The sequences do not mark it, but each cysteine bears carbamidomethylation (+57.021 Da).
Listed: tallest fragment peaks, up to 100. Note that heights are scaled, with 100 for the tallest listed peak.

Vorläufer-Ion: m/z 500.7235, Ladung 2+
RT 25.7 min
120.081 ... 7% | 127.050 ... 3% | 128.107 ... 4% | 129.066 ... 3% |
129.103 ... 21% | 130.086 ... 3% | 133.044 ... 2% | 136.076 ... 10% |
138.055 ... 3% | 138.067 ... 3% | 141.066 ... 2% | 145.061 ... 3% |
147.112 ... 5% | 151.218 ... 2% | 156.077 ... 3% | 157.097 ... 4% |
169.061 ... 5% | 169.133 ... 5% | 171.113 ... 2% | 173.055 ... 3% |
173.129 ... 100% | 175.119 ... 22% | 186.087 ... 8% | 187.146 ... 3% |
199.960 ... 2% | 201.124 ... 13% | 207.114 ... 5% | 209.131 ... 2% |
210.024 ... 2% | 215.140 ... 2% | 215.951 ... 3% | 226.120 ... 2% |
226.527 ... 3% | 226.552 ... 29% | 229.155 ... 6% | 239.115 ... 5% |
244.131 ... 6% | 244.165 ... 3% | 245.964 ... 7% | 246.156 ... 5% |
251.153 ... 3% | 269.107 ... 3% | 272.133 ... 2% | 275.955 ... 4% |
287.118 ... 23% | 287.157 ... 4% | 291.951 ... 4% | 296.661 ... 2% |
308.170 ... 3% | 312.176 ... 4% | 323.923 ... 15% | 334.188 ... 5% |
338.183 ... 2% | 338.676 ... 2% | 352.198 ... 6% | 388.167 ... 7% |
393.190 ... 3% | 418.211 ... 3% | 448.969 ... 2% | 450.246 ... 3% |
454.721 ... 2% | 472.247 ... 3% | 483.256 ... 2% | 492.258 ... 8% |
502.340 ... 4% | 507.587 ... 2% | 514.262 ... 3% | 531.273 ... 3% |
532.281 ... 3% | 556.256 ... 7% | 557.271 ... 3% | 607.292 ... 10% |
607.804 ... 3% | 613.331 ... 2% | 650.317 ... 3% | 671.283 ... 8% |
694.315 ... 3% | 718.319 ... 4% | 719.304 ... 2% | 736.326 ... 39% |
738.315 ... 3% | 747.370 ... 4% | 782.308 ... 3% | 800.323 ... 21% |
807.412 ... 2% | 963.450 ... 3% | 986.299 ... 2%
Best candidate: SIEDYM[+15.9949]AR, probability 99%
Calculated monoisotopic mass: 999.4331 Da
Bond coverage: 6 of 7
Specificity: one end was not made by the enzyme
Order taken from the database: S1-I2
Ions assigned: {"y1": 175.12, "y2": 246.16, "y3": 393.19, "y4": 556.26, "y5": 671.28, "y6": 800.32, "b2": 201.12, "y4-64": 492.26, "y6-64": 736.33, "y6-18": 782.31, "a2": 173.13, "Y immonium": 136.08}

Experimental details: This one is from Fervidobacterium changbaicum. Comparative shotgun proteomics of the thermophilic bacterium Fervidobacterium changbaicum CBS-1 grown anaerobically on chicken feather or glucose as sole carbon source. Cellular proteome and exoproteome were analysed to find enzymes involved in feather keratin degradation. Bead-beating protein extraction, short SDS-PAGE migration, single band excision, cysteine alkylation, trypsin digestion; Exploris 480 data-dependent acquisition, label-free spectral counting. Recorded for this sample: strain: CBS-1; genome: CP026721. The peptides come from proteins digested with trypsin. Instrument | Orbitrap Exploris 480.